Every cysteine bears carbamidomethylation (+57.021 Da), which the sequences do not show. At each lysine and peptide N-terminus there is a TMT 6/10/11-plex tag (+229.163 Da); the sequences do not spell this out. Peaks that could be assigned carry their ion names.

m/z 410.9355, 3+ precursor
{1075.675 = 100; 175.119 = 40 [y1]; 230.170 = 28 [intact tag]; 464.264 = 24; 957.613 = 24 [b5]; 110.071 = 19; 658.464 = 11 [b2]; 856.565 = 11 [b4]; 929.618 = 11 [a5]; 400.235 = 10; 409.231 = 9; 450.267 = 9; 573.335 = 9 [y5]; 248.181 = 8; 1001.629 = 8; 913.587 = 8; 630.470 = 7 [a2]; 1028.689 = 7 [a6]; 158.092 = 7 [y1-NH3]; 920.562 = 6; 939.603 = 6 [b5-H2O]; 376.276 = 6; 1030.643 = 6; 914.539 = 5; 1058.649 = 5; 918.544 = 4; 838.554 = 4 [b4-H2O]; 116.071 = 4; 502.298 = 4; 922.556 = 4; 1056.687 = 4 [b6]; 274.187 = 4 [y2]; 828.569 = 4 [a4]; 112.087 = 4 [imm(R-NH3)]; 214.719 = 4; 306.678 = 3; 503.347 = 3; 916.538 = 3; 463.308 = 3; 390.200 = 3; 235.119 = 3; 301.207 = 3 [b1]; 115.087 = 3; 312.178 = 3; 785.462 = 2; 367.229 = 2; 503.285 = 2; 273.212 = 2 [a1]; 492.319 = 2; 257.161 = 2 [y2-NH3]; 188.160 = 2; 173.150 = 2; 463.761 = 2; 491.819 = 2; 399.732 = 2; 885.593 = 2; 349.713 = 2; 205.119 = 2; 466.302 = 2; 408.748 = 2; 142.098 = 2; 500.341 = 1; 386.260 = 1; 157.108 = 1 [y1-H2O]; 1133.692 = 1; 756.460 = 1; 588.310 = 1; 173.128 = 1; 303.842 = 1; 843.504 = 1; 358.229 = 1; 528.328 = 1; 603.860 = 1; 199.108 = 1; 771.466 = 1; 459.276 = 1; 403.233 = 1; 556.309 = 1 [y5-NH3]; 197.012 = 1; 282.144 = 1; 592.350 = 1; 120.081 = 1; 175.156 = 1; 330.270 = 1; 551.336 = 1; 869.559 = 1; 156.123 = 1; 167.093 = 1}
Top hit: AKPTTVR
Confidence: good, 95%
Theoretical neutral mass: 1229.7862 Da
Matched intensity: 37%
Backbone bonds with an ion: 5 of 6
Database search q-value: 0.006
Precursor neutral mass: 1229.785 Da
Order not fixed by the main ion series: P3-T4

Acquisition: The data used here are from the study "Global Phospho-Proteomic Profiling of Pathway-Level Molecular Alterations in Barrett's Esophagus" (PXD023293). This one is from Homo sapiens. Recorded for this sample: material: esophageal biopsy; multiplexed: Barrett's esophagus, paired adjacent normal and non-Barrett's control biopsies. Protease: trypsin. The measurements were made on Q Exactive HF-X. The peak lists were processed by MaxQuant, which moves fragments of known charge to their 1+ m/z.